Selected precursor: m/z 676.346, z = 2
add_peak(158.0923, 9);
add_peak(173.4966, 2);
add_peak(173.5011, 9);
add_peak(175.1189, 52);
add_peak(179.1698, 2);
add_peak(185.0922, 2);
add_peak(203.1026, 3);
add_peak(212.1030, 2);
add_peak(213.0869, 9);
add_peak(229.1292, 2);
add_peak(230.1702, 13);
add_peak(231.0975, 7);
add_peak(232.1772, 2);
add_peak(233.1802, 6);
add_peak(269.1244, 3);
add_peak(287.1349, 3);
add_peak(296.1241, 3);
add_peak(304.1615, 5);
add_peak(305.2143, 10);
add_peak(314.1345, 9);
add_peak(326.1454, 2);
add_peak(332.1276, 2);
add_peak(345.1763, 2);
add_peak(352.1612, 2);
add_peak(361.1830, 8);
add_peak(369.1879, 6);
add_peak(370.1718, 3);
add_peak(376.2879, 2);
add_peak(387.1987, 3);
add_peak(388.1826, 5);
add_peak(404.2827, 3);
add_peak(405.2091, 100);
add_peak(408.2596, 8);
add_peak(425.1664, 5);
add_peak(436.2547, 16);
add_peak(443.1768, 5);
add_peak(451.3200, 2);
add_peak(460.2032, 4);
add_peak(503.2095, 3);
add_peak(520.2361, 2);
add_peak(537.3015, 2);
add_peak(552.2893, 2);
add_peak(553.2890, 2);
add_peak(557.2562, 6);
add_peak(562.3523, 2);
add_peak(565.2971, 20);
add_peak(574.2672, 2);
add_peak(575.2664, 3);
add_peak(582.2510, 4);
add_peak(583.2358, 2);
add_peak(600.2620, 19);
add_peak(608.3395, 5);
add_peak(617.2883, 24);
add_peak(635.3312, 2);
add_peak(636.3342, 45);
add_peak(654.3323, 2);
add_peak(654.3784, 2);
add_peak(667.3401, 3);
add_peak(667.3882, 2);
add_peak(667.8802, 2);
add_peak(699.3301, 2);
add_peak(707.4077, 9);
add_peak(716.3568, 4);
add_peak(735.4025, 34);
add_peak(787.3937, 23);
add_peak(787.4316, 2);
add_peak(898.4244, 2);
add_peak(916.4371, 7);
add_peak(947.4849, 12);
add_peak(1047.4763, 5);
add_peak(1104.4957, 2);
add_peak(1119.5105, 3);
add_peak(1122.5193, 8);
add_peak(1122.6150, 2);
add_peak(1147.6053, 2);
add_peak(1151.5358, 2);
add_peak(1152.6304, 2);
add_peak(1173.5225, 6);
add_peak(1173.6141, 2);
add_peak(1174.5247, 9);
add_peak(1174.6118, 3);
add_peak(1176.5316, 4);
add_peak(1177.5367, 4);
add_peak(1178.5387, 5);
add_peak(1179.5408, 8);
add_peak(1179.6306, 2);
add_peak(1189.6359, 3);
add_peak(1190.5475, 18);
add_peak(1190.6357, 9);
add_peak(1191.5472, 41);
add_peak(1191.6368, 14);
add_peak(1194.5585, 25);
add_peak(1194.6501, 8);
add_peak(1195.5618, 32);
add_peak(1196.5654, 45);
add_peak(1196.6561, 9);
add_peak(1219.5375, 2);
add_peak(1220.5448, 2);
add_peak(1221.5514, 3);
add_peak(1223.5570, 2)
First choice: (tmtpro)-MEAVPDTER - 0.99
Modifications: a TMTpro tag on the N-terminus; Intensity explained: 54%; Cleavages seen: 8 of 8; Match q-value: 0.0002; Source protein: (E3-independent) E2 ubiquitin-conjugating enzyme (Ube2o, A0A8I6A0W6); Organism: Rattus norvegicus; Observed mass: 1350.677 Da; Stretches of unproven order: none
Peak assignments: 405.2091 y3; 175.1189 y1; 636.3342 b3; 735.4025 b4; 617.2883 y5; 787.3937 y7; 565.2971 b2; 600.2620 y5-NH3; 436.2547 b1; 947.4849 b6; 305.2143 whole tag; 213.0869 int. PD; 158.0923 y1-NH3; 707.4077 a4; 314.1345 int. PDT; 408.2596 a1; 231.0975 int. TE; 916.4371 y8; 443.1768 int. PDTE; 608.3395 a3; 388.1826 y3-NH3; 304.1615 y2; 716.3568 y6; 203.1026 int. TE-CO; 387.1987 y3-H2O; 503.2095 y4-NH3; 287.1349 y2-NH3; 667.3401 precursor-H2O(2+); 296.1241 int. PDT-H2O; 520.2361 y4; 537.3015 a2; 699.3301 y6-NH3; 185.0922 int. PD-CO; 898.4244 y8-H2O

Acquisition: The sample originates from Rattus norvegicus. Experimental condition: material: whole brain. The proteins had been digested by trypsin. Fragmentation by HCD; spectra measured on Orbitrap Fusion.